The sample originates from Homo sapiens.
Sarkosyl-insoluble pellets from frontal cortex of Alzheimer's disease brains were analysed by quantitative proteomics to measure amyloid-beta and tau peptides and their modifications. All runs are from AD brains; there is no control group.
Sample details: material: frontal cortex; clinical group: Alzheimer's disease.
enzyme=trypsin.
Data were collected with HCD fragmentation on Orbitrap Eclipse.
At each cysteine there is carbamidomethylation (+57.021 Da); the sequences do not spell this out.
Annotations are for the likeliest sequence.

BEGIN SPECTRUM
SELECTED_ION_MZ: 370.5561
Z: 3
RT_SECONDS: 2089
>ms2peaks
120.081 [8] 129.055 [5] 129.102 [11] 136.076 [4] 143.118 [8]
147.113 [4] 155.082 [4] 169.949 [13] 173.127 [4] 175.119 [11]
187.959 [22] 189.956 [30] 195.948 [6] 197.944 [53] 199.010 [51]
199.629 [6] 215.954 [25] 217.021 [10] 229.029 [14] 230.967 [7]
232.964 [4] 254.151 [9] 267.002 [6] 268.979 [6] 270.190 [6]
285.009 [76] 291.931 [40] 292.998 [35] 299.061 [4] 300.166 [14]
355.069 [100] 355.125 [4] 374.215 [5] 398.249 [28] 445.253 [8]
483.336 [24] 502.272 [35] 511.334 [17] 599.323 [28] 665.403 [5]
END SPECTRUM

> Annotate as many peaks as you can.
* 175.12 = y1
* 199.63 = b3(2+)
* 270.19 = b2
* 300.17 = y6(2+)
* 374.22 = y3
* 398.25 = b3
* 445.25 = y4
* 483.34 = a4
* 502.27 = y5
* 511.33 = b4
* 599.32 = y6
* 665.40 = b6

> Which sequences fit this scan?
RLQLPGAAQR, 99%

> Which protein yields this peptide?
Kelch repeat and BTB domain-containing protein 11 (KBTBD11, O94819), residues 213 to 222.

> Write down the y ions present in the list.
y1, y3, y4, y5 and y6.

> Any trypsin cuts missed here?
1 in total, after R1.

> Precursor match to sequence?
With a calculated m/z of 370.5561, the error comes to 0.0 ppm.